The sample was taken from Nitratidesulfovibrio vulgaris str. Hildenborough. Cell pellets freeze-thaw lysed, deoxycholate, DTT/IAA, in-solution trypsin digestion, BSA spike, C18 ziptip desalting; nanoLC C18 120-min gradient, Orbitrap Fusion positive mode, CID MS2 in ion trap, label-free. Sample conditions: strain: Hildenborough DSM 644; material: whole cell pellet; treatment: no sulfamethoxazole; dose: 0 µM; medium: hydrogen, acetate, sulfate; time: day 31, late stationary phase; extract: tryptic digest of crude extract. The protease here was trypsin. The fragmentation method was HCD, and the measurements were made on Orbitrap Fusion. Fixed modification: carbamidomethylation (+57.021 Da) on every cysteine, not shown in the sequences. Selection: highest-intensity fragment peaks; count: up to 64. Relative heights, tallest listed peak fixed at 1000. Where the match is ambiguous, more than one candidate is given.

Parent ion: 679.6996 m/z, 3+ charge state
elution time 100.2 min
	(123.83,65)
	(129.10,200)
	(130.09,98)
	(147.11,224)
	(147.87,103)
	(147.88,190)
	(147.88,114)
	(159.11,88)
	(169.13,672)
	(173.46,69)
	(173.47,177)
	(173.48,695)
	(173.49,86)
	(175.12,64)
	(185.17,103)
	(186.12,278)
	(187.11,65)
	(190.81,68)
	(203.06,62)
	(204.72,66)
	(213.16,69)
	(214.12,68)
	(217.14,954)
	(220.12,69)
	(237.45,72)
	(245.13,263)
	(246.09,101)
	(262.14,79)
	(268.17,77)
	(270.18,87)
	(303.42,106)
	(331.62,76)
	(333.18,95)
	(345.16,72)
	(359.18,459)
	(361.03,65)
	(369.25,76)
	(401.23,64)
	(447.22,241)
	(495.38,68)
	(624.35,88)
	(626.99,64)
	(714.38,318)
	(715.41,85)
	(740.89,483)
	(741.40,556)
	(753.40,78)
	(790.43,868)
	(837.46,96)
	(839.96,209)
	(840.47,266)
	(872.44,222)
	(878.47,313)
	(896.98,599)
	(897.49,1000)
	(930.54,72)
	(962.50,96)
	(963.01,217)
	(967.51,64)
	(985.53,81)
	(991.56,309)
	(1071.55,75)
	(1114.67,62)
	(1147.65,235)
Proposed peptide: IMNVVGRPVDELGPINADK
How sure: 0.99
Monoisotopic mass: 2036.0725 Da; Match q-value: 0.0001; From protein: ATP synthase subunit beta (atpD, Q72E04); Neutral mass: 2036.077 Da
Marked peaks:
- y1 +K, 147.11
- y2 +D, 262.14
- y3 +A, 333.18
- y4 +N, 447.22
- y7 +GPI, 714.38
- y10 +DEL, 1071.55
- y14 2+, 740.89
- y15 2+ +V, 790.43
- y16 2+ +V, 839.96
- y17 2+ +N, 896.98
- y18 2+ +M, 962.50
- b2 +IM, 245.13
- b3 +N, 359.18
- y1-H2O, 129.10
- y1-NH3, 130.09
- a2, 217.14
- int LGP, 268.17
- int MNV, 345.16
- y14 2+ 13C, 741.40
- y16 2+ 13C, 840.47
- y17 2+ 13C, 897.49
- y18 2+ 13C, 963.01